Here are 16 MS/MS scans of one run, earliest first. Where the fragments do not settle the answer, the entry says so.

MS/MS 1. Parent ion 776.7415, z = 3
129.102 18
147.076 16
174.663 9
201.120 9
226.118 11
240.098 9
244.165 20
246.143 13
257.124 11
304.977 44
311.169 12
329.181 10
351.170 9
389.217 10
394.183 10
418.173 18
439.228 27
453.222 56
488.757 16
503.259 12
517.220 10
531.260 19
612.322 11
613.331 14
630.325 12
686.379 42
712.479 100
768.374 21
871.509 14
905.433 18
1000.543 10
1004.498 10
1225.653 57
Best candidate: GAQHVFQHVVPQEGKPVTNQK
Reliability: firm, 99%
Chemical formula: C103H162N32O30; Cleavage: one end was not made by the enzyme; Order not shown by the fragments: G1-Q3, V5-Q7, P11-Q12, G14-K15, P16-T18, N19-K21
Peak assignments:
129.102: y1-18
226.118: internal PQ
240.098: b3-17
257.124: b3
389.217: y3
394.183: b4
453.222: b8^2
613.331: y11^2
686.379: y6
768.374: b7
871.509: y8
905.433: b8
1000.543: y9
1004.498: b9
1225.653: y11

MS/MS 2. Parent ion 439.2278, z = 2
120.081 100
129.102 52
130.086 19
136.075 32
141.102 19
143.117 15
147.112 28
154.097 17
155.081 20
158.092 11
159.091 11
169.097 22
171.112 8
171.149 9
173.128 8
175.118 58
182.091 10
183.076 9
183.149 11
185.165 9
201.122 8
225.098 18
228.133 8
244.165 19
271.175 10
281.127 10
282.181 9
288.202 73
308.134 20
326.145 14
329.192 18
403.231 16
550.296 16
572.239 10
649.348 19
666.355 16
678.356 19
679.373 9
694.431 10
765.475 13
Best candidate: QAGAFDLR
Reliability: firm, 99%
Chemical formula: C38H60N12O12; Cleavage: one end was not made by the enzyme; Order not shown by the fragments: Q1-A2, G3-A4
Peak assignments:
120.081: imm(F)
158.092: y1-17
175.118: y1
182.091: b2-18
183.076: b2-17
271.175: y2-17
288.202: y2
403.231: y3
550.296: y4
572.239: b6-18
678.356: y6

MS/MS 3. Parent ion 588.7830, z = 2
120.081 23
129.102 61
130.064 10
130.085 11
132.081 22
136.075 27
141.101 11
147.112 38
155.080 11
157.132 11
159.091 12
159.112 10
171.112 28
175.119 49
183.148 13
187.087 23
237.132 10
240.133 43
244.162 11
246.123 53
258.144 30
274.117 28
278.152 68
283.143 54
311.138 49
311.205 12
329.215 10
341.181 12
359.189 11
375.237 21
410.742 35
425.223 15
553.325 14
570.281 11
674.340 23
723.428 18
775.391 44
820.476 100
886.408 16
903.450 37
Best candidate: SWQTSPDSLR
Reliability: firm, 99%
Chemical formula: C50H77N15O18; Cleavage: one end was not made by the enzyme; Order not shown by the fragments: S1-W2, S5-D7, S8-L9
Peak assignments:
159.091: imm(W)
175.119: y1
246.123: a2
274.117: b2
375.237: y3
570.281: y5-17
674.340: y6
775.391: y7
903.450: y8

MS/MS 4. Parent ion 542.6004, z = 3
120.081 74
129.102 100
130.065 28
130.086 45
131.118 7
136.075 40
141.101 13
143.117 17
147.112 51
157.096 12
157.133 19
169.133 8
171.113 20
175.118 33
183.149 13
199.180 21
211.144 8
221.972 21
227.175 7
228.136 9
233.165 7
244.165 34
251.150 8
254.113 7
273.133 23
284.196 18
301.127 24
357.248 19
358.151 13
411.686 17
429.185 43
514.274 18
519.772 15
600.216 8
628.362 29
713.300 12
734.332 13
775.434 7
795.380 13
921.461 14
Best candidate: SC(cam)SHQLHFPSSPLK picked at isotope +1
Reliability: good, 90%
Chemical formula: C71H109N21O21S; Order not shown by the fragments: S1-Q5, P9-S11, P12-L13
Peak assignments:
120.081: imm(F)
129.102: y1-18
130.086: y1-17
147.112: y1
357.248: y3
600.216: b5
628.362: y6
713.300: b6
775.434: y7

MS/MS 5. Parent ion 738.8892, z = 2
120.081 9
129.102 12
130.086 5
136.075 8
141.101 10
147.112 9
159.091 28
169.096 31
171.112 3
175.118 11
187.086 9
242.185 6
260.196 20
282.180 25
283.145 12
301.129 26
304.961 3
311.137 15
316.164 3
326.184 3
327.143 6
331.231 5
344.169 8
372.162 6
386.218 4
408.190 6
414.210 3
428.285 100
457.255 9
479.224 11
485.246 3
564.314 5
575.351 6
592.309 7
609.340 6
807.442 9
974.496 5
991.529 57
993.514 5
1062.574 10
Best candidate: GGWLAPSPTPTVHR picked at isotope +1
Reliability: good, 90%
Chemical formula: C67H102N20O18; Order not shown by the fragments: G1-W3, P6-S7, P8-T9, P10-H13
Peak assignments:
159.091: imm(W)
175.118: y1
282.180: internal LAP
301.129: b3
386.218: a4
414.210: b4
457.255: a5
485.246: b5
592.309: y5-17
609.340: y5
807.442: y7
974.496: y9-17
991.529: y9
1062.574: y10

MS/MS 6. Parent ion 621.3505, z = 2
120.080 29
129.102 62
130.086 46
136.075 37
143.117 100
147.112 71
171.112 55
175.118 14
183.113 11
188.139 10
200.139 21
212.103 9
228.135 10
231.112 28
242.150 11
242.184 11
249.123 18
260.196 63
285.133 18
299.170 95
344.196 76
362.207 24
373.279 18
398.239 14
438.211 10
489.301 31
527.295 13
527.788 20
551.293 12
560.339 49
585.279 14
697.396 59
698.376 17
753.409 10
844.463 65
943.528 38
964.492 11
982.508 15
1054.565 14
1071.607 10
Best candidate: GLQVFHAGTALK
Reliability: firm, 99%
Chemical formula: C57H92N16O15; Cleavage: one end was not made by the enzyme; Order not shown by the fragments: G1-L2, G8-A10
Peak assignments:
120.080: imm(F)
129.102: y1-18
130.086: y1-17
143.117: a2
147.112: y1
171.112: b2
200.139: internal QV-28
228.135: internal QV
242.150: internal LQ
242.184: y2-18
260.196: y2
285.133: internal FH
299.170: b3
398.239: b4
489.301: y5
527.295: b5-18
527.788: y10-17^2
560.339: y6
697.396: y7
753.409: b7
844.463: y8
943.528: y9
964.492: b10-18
982.508: b10
1054.565: y10-17

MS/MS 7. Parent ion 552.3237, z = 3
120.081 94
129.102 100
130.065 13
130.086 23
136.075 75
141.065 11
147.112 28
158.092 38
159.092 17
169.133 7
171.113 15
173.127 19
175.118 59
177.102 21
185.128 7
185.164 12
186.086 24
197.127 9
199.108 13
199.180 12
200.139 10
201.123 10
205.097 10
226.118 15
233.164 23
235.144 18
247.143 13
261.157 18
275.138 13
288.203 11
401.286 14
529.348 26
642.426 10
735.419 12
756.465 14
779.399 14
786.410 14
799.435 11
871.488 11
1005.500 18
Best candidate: NALKLDKDNLQILR picked at isotope +1
Reliability: firm, 99%
Chemical formula: C72H128N22O22; Order not shown by the fragments: N1-A2, L3-K7
Peak assignments:
158.092: a2
175.118: y1
186.086: b2
288.203: y2
401.286: y3
529.348: y4
642.426: y5
756.465: y6
871.488: y7

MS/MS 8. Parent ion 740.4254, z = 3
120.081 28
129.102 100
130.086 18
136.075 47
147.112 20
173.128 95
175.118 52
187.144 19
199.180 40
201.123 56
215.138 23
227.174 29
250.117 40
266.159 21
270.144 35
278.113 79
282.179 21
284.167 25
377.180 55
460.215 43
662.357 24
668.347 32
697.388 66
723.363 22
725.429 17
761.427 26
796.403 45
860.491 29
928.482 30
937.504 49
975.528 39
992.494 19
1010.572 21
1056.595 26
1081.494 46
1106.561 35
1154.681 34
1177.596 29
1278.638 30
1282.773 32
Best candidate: ILSTIDRELLKPN(deam)ASVALHK
Reliability: good, 85%
Chemical formula: C99H171N27O30; Order not shown by the fragments: S3-L10, P12-N13, A14-L18
Peak assignments:
129.102: y1-18
130.086: y1-17
147.112: y1
199.180: a2
227.174: b2
266.159: y2-18
284.167: y2
725.429: y7
937.504: y9
1154.681: b10
1282.773: b11

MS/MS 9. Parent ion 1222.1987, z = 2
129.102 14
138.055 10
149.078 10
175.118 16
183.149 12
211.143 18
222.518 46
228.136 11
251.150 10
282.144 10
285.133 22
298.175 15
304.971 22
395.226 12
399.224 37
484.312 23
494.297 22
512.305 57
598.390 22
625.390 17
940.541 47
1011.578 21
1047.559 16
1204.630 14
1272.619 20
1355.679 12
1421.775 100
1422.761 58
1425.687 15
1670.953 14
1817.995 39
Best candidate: LPTTVLPISVPNQAAPSSAPVAIAK picked at isotope +1
Reliability: good, 90%
Chemical formula: C111H188N28O33; Order not shown by the fragments: L1-P2, T3-V5, P7-V10, P11-A14, P16-A19, P20-K25
Peak assignments:
129.102: y1-18
183.149: a2
211.143: b2
298.175: internal PIS
395.226: b4-18
399.224: internal PTTV
484.312: y5-17
494.297: b5-18
512.305: b5
598.390: y6
625.390: b6
940.541: y10
1011.578: y11
1421.775: y15
1817.995: y19

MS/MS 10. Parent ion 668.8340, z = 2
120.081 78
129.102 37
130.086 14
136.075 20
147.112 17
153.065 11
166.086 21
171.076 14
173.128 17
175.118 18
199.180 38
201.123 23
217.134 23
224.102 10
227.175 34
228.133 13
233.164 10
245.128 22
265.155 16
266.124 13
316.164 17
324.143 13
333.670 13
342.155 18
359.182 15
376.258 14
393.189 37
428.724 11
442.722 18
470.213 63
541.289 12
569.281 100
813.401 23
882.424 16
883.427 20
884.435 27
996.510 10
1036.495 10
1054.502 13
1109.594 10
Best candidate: GFHQVPFASTVF
Reliability: firm, 99%
Chemical formula: C65H89N15O16; Cleavage: one end was not made by the enzyme; Order not shown by the fragments: G1-H3, S9-T10
Peak assignments:
120.081: imm(F)
166.086: y1
173.128: internal TV-28
201.123: internal TV
217.134: internal PF-28
228.133: internal QV
245.128: internal PF
265.155: y2
266.124: internal HQ
316.164: internal PFA
324.143: b3-18
333.670: b6^2
342.155: b3
442.722: b8^2
470.213: b4
541.289: a5
569.281: b5
813.401: b7
884.435: b8
1054.502: b10-18

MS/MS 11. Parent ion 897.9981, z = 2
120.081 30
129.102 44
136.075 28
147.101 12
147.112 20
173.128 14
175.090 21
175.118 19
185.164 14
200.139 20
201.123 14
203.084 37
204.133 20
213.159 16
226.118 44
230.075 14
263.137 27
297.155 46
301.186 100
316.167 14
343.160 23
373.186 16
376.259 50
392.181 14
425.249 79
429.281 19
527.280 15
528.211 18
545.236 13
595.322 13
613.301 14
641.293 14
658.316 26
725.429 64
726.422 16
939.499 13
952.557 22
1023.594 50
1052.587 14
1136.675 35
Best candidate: MALDNLLANLPQAKPGK picked at isotope +1
Reliability: firm, 99%
Chemical formula: C79H136N22O23S; Order not shown by the fragments: M1-A2, D4-N5, N9-L10, P11-A13
Peak assignments:
129.102: y1-18
147.112: y1
175.090: a2
200.139: internal AK
203.084: b2
204.133: y2
226.118: internal PQ
230.075: internal DN
297.155: internal PQA
301.186: y3
316.167: b3
343.160: internal LDN
425.249: internal PQAK
429.281: y4
528.211: b5-17
545.236: b5
641.293: b6-17
658.316: b6
725.429: y7
952.557: y9
1023.594: y10
1136.675: y11

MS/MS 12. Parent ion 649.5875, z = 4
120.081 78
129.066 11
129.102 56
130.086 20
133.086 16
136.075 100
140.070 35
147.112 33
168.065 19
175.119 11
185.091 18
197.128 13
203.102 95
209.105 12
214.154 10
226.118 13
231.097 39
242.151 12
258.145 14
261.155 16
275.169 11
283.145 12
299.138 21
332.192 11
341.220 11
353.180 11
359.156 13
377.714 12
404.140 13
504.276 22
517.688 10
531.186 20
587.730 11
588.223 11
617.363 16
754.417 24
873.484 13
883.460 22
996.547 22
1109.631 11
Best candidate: TEQLQAHATNVGSFLLEHLTQQK picked at isotope +2
Reliability: good, 90%
Chemical formula: C113H181N33O37; Order not shown by the fragments: T1-E2, L4-F14, T20-Q21
Peak assignments:
120.081: imm(F)
129.102: y1-18
130.086: y1-17
147.112: y1
203.102: a2
214.154: internal QL-28
231.097: b2
242.151: internal QL
258.145: y2-17
275.169: y2
359.156: b3
377.714: y6^2
504.276: y4
617.363: y5
754.417: y6
883.460: y7
996.547: y8
1109.631: y9

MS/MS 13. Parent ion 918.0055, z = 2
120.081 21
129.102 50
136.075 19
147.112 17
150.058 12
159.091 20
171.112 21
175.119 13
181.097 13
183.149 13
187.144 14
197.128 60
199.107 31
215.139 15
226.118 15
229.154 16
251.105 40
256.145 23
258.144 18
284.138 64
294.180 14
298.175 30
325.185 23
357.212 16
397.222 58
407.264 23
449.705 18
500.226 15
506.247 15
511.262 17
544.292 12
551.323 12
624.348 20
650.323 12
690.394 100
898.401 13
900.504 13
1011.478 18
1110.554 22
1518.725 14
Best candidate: KIDVGWEVIKDYLQK picked at isotope +1
Reliability: tentative, 60%
Peak assignments:
129.102: y1-18
136.075: imm(Y)
147.112: y1
159.091: imm(W)
258.144: y2-17
357.212: b3
551.323: y4

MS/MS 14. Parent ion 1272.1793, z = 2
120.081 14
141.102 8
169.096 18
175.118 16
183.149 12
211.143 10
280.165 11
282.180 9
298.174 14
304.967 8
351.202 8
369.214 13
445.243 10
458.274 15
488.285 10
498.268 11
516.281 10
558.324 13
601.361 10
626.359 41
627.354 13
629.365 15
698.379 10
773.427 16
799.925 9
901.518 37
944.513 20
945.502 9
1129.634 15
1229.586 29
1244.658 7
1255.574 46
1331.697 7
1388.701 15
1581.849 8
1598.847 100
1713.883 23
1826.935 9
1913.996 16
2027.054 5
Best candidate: APLSFLSLDPLGSDLDKFPAPSVR picked at isotope +1
Reliability: firm, 99%
Chemical formula: C117H184N28O35; Order not shown by the fragments: A1-P2, P10-L11, L15-D16, P19-A20, P21-V23
Peak assignments:
120.081: imm(F)
141.102: a2
169.096: b2
175.118: y1
183.149: internal PL-28
211.143: internal PL
280.165: internal PLS-18
282.180: b3
298.174: internal PLS
351.202: b4-18
369.214: b4
445.243: internal PLSF
458.274: y4
488.285: a5
498.268: b5-18
516.281: b5
558.324: internal PLSFL
626.359: y6
629.365: b6
698.379: b7-18
773.427: y7
799.925: y15^2
901.518: y8
944.513: b9
1129.634: y10
1244.658: y11
1331.697: y12
1388.701: y13
1581.849: y15-17
1598.847: y15
1713.883: y16
1826.935: y17
1913.996: y18
2027.054: y19

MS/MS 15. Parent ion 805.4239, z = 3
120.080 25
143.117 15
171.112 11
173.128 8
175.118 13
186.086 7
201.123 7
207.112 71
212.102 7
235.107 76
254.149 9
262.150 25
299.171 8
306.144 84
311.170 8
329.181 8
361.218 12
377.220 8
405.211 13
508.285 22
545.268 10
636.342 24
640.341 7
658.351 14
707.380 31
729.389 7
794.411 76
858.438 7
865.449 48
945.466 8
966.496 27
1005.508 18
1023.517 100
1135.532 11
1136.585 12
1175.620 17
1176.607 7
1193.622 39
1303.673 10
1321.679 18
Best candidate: ASVALSEAEKVYIVHGVQEDLR picked at isotope +1
Reliability: speculative, 25%
Runners-up: PPRHPEAHRPRGQGSRPQTPR - speculative, 25%
Peak assignments (best match):
175.118: y1
311.170: b4-18
329.181: b4
640.341: b7-18
658.351: b7
729.389: b8

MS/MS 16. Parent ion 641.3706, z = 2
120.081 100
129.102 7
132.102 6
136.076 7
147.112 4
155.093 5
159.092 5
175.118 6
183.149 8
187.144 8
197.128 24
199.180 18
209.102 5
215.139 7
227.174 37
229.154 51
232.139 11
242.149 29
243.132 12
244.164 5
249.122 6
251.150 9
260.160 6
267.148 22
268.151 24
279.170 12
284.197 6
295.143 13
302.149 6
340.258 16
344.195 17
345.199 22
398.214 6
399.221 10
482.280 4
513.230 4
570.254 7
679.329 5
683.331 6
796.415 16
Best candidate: LLGPSAAADILQL
Reliability: good, 85%
Chemical formula: C58H100N14O18; Cleavage: one end was not made by the enzyme; Order not shown by the fragments: P4-D9
Peak assignments:
132.102: y1
199.180: a2
227.174: b2
242.149: y2-18
243.132: y2-17
260.160: y2
284.197: b3
796.415: b9

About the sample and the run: Taxon: Mus musculus. Conditions of this sample: material: male germ cells; fraction: fraction 5. Protease used: trypsin. Peptides were fragmented with HCD and the spectra were recorded on Q Exactive HF.